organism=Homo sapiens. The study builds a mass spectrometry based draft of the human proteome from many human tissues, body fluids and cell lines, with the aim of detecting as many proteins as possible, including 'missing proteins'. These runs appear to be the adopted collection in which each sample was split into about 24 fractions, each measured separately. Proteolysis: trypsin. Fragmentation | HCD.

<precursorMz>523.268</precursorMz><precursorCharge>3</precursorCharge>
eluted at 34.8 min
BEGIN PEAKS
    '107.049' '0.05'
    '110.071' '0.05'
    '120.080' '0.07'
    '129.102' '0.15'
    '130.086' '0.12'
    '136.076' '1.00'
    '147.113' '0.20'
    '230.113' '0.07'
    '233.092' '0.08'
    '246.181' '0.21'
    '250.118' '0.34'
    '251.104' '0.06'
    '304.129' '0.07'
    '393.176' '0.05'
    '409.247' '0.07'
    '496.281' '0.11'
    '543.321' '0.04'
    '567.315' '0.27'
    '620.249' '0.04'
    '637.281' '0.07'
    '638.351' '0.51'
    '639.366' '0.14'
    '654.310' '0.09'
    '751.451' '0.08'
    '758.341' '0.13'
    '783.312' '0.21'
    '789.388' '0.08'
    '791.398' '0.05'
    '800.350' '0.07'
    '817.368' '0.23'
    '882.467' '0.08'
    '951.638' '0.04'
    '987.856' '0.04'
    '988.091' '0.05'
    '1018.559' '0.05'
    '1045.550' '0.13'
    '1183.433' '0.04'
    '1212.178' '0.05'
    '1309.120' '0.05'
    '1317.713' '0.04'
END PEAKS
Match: NYGRYYIAASYVK - almost certain
PTMs: none
Elemental formula: C74H106N18O20
Bond coverage: 8 of 12
Species: Homo sapiens
Measured neutral mass: 1566.782 Da
Fragment annotation: imm(Y) (136.076) | y6+ (638.351) | a2+ (250.118) | y5+ (567.315) | b6+ (817.368) | y2+ (246.181) | y1+ (147.113) | y1-H2O+ (129.102) | y1-NH3+ (130.086) | y4+ (496.281) | b5+ (654.310) | SY-H2O internal (233.092) | y3+ (409.247) | b6-NH3+ (800.350) | AAS internal (230.113) | b5-NH3+ (637.281) | SY internal (251.104) | AASY internal (393.176)